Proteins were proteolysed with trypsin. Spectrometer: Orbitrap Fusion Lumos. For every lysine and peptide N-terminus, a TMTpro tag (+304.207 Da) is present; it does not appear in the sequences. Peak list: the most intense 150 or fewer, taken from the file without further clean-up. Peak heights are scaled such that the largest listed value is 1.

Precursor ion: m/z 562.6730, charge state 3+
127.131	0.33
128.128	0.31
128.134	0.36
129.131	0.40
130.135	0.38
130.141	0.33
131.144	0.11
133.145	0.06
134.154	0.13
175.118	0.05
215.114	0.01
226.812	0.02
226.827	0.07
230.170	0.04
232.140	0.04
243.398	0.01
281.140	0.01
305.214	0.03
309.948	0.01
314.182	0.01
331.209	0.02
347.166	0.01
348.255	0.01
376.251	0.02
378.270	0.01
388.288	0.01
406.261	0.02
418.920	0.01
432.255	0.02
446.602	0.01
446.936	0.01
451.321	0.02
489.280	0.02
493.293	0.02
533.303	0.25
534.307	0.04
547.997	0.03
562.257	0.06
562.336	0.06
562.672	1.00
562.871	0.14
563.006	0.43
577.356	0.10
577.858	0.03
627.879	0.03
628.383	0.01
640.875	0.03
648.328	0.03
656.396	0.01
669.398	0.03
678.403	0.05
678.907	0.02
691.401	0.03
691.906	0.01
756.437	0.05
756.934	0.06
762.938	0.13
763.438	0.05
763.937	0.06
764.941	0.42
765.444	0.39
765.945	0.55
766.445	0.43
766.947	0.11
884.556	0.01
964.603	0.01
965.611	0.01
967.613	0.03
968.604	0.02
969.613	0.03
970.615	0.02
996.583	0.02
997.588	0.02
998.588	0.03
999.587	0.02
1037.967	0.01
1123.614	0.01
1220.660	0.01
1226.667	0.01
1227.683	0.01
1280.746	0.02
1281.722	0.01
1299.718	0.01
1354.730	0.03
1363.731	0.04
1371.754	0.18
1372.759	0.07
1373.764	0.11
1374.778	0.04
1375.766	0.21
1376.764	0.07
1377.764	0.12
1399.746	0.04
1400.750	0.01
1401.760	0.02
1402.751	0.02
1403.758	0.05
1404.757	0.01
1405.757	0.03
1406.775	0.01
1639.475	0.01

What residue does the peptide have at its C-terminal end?
Arginine [R].

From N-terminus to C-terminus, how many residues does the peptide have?
Residue count: 10.

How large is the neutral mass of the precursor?
Applying (m/z − 1.00728) × 3 yields 1684.997 Da.

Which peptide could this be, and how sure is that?
TSLKDTTVGR (0.99)

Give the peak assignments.
127.13  reporter
128.13  reporter
128.13  reporter
129.13  reporter
130.14  reporter
130.14  reporter
131.14  reporter
133.15  reporter
134.15  reporter
175.12  y1
215.11  y2-NH3
232.14  y2
305.21  tag ion
314.18  y3-NH3
331.21  y3
378.27  a1
406.26  b1
432.26  y4
493.29  b2
533.30  y5
534.31  y5 iso1
562.67  precursor³⁺
563.01  precursor³⁺ iso1
577.36  b5²⁺
577.86  b5²⁺ iso1
627.88  b6²⁺
628.38  b6²⁺ iso1
640.88  y9²⁺
648.33  y6
669.40  b7-H2O²⁺
678.40  b7²⁺
678.91  b7²⁺ iso1
1280.75  y9

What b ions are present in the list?
b1, b2, b5, b6 and b7.

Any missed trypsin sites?
1 (after K4).